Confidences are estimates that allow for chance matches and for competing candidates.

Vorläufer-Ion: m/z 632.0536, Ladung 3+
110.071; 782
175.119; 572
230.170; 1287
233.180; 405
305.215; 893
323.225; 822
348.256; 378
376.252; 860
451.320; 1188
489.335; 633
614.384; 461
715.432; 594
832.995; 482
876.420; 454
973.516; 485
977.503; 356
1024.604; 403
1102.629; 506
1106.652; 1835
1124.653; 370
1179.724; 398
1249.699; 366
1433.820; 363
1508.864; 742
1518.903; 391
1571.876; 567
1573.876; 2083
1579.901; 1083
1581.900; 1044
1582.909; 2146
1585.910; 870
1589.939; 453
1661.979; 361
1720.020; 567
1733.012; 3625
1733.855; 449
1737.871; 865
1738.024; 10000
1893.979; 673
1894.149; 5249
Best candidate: [+304.2071]-AIK[+304.2071]EETYK[+304.2071] (0.90)
Mods: a TMTpro tag on the N-terminus, a TMTpro tag on K3 and a TMTpro tag on K8
Formula: C68[13C]21H147N13[15N]6O24
Calculated mass: 1893.1393 Da
Share of listed intensity explained: 25%
Backbone bonds with an ion: 6 of 7
Peptide ends: one end was not made by the enzyme
Order not shown by the fragments: none
Annotation: 305.22: whole tag, 348.26: a1, 376.25: b1, 451.32: y1, 489.34: b2, 614.38: y2, 715.43: y3, 973.52: y5, 1179.72: b5, 1518.90: y7, 1894.15: precursor

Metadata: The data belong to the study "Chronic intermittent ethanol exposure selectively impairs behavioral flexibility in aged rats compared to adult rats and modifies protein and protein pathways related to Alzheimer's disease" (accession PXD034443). Organism(s): Rattus norvegicus. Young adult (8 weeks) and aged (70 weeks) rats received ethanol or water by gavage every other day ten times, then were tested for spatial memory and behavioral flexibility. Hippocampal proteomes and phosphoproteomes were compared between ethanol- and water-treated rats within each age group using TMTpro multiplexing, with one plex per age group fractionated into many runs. Experimental condition: material: hippocampus; time: young adult (8 weeks old at start); tmt mix: ethanol gavage and water gavage rats; fraction: 8. The peptides come from proteins digested with trypsin. Data acquired on Q Exactive HF.